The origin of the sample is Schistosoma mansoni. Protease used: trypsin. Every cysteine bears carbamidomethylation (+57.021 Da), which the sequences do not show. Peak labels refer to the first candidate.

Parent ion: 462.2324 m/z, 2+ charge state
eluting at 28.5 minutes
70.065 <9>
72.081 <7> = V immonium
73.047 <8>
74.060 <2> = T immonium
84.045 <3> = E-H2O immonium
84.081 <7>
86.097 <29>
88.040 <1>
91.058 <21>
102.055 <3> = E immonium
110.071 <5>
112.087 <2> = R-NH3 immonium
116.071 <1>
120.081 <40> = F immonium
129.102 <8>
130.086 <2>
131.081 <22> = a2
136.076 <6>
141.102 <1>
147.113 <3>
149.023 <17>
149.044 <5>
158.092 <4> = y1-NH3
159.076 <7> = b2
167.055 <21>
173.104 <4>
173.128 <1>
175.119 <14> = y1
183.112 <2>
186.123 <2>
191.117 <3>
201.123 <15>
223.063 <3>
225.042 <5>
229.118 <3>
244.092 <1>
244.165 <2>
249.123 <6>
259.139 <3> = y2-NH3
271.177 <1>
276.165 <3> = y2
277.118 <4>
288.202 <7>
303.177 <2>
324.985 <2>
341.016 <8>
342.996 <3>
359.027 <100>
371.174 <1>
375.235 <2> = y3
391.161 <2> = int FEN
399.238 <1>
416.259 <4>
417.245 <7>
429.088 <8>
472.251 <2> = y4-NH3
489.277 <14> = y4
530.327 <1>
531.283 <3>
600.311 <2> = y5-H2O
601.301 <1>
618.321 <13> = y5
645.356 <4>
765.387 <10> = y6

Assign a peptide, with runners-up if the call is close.
  SAFENVTR | confident

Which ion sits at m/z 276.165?
At m/z 276.165: y2, corresponding to the last 2 residues (TR), charge 1+.

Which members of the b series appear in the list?
b2.